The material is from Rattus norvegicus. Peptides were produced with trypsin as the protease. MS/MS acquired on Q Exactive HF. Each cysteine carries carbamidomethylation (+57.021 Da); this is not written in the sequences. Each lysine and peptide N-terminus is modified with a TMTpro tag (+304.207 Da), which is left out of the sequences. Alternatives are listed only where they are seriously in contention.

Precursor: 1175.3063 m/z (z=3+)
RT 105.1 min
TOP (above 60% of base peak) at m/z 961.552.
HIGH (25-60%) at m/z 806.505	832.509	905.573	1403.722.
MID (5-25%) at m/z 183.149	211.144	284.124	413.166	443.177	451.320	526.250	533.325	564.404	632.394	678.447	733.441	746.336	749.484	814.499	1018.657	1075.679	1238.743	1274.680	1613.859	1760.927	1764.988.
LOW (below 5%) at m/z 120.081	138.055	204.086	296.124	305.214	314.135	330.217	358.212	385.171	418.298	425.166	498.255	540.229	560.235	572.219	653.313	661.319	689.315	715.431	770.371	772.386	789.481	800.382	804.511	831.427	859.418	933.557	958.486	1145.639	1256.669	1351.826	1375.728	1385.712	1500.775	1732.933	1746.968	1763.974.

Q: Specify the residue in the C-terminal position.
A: Lysine [K].

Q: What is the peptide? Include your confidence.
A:
1. LDVTVEPSEEPLFPADELYGIVGANLK, probability 0.99

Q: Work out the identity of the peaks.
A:
120.081 immonium F
183.149 internal PL-CO
211.144 internal PL
284.124 internal PAD
296.124 internal EPS-H2O
305.214 tag ion
314.135 internal EPS
358.212 internal PLF
413.166 internal PADE
418.298 b1
443.177 internal EPSE
451.320 y1
526.250 internal PADEL
533.325 b2
540.229 internal PSEEP
564.404 y2
632.394 b3
653.313 internal PSEEPL
678.447 y3
689.315 internal PADELY
715.431 b4-H2O
733.441 b4
749.484 y4
789.481 y5-NH3
804.511 a5
806.505 y5
814.499 b5-H2O
832.509 b5
905.573 y6
933.557 a6
961.552 b6
1018.657 y7
1075.679 y8
1145.639 b8
1238.743 y9
1256.669 b9-H2O
1274.680 b9
1351.826 y10
1375.728 a10
1385.712 b10-H2O
1403.722 b10
1500.775 b11
1613.859 b12
1732.933 a13
1746.968 y14-NH3
1760.927 b13
1763.974 y14
1764.988 y14 13C

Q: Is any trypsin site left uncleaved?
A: Zero.

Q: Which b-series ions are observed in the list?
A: b1, b2, b3, b4, b5, b6, b8, b9, b10, b11, b12 and b13.